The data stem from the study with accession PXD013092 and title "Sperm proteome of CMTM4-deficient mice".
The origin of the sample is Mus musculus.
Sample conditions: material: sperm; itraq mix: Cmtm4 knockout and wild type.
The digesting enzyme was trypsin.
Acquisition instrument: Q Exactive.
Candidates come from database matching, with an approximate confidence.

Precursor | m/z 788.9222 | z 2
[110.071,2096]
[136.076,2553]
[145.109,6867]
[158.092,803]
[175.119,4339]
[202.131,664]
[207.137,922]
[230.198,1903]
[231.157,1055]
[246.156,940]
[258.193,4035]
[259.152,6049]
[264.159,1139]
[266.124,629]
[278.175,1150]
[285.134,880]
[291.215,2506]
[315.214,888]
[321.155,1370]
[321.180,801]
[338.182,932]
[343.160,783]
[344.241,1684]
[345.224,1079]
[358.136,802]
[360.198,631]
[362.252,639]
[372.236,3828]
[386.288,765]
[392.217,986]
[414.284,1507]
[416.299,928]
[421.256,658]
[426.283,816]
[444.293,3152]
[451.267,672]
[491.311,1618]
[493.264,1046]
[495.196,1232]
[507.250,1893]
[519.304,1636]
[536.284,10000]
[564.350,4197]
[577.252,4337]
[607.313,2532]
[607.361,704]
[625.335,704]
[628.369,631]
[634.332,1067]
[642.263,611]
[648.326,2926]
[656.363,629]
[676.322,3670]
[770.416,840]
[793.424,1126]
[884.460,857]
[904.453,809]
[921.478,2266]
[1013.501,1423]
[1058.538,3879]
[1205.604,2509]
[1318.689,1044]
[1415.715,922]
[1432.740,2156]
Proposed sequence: [+144.1021]-NIFHQNDIIYR (prob. 99%)
PTMs: an iTRAQ 4-plex tag on the N-terminus
Share of listed intensity explained: 50%
Precursor neutral mass: 1575.830 Da
Stretches of unproven order: N6-D7
Peaks accounted for: 110.071 imm H, 136.076 imm Y, 145.109 intact tag, 158.092 y1-NH3, 175.119 y1, 231.157 a1, 259.152 b1, 266.124 internal HQ, 285.134 internal FH, 321.155 y2-NH3, 338.182 y2, 343.160 internal NDI, 344.241 a2, 358.136 internal QND, 372.236 b2, 451.267 y3, 491.311 a3, 495.196 internal HQND, 507.250 b7 2+, 519.304 b3, 564.350 y4, 628.369 a4, 656.363 b4, 793.424 y6, 904.453 y7-NH3, 921.478 y7, 1058.538 y8, 1205.604 y9, 1318.689 y10